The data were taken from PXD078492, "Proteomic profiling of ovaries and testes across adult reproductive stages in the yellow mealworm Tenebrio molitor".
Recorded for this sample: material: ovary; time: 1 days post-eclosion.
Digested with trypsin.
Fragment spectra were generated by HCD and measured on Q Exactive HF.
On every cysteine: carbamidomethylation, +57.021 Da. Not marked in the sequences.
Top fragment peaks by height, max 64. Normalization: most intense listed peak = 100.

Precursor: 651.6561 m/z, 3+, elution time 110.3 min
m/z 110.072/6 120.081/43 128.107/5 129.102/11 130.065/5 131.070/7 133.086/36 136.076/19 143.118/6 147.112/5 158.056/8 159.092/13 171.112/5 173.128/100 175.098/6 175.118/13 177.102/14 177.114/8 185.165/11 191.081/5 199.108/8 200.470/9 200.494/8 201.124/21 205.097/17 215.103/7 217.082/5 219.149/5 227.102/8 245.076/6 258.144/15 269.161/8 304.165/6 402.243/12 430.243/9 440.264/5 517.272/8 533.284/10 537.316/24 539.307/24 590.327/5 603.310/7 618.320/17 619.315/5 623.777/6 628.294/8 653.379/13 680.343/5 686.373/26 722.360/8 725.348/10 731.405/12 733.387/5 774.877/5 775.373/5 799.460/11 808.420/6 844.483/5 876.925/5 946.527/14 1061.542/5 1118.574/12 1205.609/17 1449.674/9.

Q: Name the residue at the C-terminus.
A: R (arginine).

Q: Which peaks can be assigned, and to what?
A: {"y1 +R": 175.118, "y3 +NI": 402.243, "y4 +H": 539.307, "y5 +F": 686.373, "y6 +L": 799.460, "y7 +F": 946.527, "y8 +D": 1061.542, "y9 +G": 1118.574, "y10 +S": 1205.609, "y10++": 603.310, "y12 +DE": 1449.674, "y12++": 725.348, "y13++ +V": 774.877, "y15++ +GF": 876.925, "b2 +SI": 201.124, "b3 +G": 258.144, "b6 +FVD": 619.315, "a2": 173.128, "internal-IG-CO": 143.118, "internal-IG": 171.112, "internal-GF-CO": 177.102, "internal-GF": 205.097, "internal-VD": 215.103, "internal-ES": 217.082, "internal-DE": 245.076, "internal-GFV": 304.165, "imm(H)": 110.072, "imm(F)": 120.081, "y13++ isotope": 775.373}

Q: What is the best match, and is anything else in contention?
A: SIGFVDESGDFLFHNIR
Conf.: near certain

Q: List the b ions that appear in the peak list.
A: b2, b3 and b6.

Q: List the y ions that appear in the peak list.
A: y1, y3, y4, y5, y6, y7, y8, y9, y10, y12, y13 and y15.

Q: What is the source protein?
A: Uncharacterized protein (GEV33_014341, A0A8J6L1V6), residues 56 to 72.

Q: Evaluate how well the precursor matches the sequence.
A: Referenced to the computed m/z of 651.6549, the error is +1.9 ppm.